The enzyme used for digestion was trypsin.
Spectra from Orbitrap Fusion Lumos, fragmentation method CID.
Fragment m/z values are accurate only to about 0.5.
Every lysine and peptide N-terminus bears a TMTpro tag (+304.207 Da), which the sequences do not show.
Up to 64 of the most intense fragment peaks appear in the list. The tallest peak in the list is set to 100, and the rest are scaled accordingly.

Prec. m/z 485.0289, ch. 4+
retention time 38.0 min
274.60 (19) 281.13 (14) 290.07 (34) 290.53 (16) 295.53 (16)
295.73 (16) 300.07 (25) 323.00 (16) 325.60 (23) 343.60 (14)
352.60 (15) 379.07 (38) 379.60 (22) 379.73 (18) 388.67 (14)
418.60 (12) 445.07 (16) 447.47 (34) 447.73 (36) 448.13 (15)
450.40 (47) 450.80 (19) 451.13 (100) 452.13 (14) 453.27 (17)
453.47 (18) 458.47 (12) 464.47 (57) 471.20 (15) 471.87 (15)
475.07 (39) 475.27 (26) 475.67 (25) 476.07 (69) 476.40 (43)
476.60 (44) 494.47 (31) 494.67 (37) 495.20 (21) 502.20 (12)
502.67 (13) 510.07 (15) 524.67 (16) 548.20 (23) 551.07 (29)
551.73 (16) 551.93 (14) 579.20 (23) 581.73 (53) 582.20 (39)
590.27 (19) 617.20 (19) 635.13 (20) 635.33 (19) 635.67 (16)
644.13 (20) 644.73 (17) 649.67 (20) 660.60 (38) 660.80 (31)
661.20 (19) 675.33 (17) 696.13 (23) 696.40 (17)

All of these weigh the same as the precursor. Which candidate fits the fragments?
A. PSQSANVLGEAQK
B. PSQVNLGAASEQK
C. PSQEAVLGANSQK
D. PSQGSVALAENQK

PSQSANVLGEAQK, candidate A. Matched b and y fragment ions: 10 for A, 5 for B, 5 for C and 6 for D.

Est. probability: 0.99
Assignments:
y1: 451.13
y1 13C: 452.13
y6²⁺: 475.27
b7²⁺: 494.67
y8²⁺: 581.73
y10²⁺: 660.80